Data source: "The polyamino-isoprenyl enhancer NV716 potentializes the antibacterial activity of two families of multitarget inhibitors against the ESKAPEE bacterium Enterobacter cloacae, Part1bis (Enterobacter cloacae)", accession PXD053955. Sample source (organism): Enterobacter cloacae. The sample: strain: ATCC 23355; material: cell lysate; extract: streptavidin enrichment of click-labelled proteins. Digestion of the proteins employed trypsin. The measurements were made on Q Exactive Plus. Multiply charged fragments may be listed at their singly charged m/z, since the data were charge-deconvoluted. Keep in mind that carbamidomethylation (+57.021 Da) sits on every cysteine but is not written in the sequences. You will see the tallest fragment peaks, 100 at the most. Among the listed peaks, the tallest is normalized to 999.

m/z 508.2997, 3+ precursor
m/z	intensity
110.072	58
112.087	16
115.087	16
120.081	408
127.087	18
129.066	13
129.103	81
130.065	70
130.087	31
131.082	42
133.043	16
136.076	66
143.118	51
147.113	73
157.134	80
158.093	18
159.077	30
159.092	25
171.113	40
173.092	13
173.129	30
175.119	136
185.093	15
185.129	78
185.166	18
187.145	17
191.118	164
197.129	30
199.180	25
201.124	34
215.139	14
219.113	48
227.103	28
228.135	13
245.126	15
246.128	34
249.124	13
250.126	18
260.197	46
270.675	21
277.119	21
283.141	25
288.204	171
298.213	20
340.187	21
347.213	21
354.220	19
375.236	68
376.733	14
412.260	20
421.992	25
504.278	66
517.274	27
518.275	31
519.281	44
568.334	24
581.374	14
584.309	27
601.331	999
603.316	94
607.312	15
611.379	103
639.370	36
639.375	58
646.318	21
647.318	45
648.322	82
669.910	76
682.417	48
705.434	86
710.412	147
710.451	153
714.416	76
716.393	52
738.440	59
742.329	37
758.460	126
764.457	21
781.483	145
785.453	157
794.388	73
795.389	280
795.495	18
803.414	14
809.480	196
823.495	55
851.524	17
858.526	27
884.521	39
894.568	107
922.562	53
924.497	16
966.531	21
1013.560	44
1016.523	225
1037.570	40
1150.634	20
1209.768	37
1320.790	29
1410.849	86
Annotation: y1 +R 175.119 | y3 +LS 375.236 | y4 +E 504.278 | y5 +P 601.331 | y6 +I 714.416 | y7 +A 785.453 | y8 +V 884.521 | b4 568.334 | b5 +A 639.375 | b6 +V 738.440 | b7 +A 809.480 | b8 +I 922.562 | y1-NH3 158.093 | y2-NH3 245.126 | y5-NH3 584.309 | a5 611.379 | a6 710.451 | a7 781.483 | a8 894.568 | IPE internal 340.187 | Imm-R-NH3 112.087 | Imm-W 159.092
Peptide candidates: {"RKPWAVAIPELSR": "confident, 99%"}
PTMs: none | Mass error: -0.5 ppm | Matched intensity: 39% | Backbone bonds with an ion: 8 of 12 | Organism: Enterobacter cloacae | Residues the ladder does not order: R1-W4, L11-S12